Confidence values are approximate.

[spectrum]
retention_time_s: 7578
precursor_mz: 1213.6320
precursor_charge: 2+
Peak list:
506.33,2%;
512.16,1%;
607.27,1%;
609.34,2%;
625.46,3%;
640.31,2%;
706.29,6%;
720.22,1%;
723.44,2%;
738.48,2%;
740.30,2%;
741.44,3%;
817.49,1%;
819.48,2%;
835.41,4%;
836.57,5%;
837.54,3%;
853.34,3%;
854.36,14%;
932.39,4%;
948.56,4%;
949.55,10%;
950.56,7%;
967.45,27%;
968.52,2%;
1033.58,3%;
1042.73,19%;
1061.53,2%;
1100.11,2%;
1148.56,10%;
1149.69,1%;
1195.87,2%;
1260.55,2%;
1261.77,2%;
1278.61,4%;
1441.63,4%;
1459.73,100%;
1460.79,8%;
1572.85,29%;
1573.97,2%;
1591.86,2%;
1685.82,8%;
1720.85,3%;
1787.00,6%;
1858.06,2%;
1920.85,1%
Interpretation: INDPEATLLPTLSLLESLDDEK
How sure: firm
Modifications: none
Molecular formula: C106H176N24O40
Source protein: Protein SSD1 (SSD1, P24276)
Position in protein: 845-866
Fragment annotation: 640.31 -> b6, 706.29 -> y6, 741.44 -> b7, 835.41 -> y7, 836.57 -> b8-H2O, 837.54 -> b8-H2O M+1, 854.36 -> b8, 948.56 -> y8, 949.55 -> b9-H2O, 967.45 -> b9, 968.52 -> b9 M+1, 1033.58 -> y19-H2O^2, 1042.73 -> y19^2, 1061.53 -> y9, 1100.11 -> y20^2, 1148.56 -> y10, 1149.69 -> y10 M+1, 1278.61 -> b12, 1441.63 -> y13-H2O, 1459.73 -> y13, 1572.85 -> y14, 1591.86 -> b15, 1685.82 -> y15, 1720.85 -> b16, 1787.00 -> y16, 1858.06 -> y17

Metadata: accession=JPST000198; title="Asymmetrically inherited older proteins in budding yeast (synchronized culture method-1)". The sample under study is from Saccharomyces cerevisiae. The study looks for older proteins that are asymmetrically kept by budding yeast mother cells during division. Cells were synchronized in G1 with alpha-factor mating pheromone, then grown through one cycle while newly made proteins were labelled with a stable isotope amino acid. Mother and daughter cells were then separated and analysed in three datasets, each split into fractions. Experimental condition: material: daughter cells; treatment: alpha-factor synchronization; time: one cell cycle after G1 release; fraction: fraction 1. Proteins were subjected to digestion with trypsin. Mass spectrometer: LTQ Orbitrap. The fragment scans are low resolution (about ±0.5 m/z).